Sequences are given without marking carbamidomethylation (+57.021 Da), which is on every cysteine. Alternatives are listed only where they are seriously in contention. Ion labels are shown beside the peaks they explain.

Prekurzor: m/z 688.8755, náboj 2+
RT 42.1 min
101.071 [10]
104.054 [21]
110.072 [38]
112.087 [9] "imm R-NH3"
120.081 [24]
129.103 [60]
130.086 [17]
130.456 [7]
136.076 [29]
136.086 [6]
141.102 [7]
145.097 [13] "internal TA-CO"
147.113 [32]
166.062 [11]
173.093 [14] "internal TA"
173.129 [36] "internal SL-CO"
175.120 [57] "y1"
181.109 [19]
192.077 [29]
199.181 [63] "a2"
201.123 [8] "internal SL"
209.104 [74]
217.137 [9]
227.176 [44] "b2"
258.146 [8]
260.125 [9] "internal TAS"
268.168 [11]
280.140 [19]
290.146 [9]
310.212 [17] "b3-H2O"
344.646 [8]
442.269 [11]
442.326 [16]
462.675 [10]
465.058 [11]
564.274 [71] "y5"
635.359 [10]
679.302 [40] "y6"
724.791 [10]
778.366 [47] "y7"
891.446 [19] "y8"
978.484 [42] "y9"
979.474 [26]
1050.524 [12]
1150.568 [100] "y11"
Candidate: ILTASLVDNSSTR
Probability: 99%
Calculated mass: 1375.7307 Da
Share of listed intensity explained: 51%
Backbone bonds with an ion: 7 of 12
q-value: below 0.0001
Precursor neutral mass: 1375.736 Da
Residues the ladder does not order: T3-A4, N9-T12

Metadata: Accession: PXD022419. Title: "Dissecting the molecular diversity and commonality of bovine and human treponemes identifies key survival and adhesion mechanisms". Protease for the digest: trypsin. Mass spectrometer used: Q Exactive.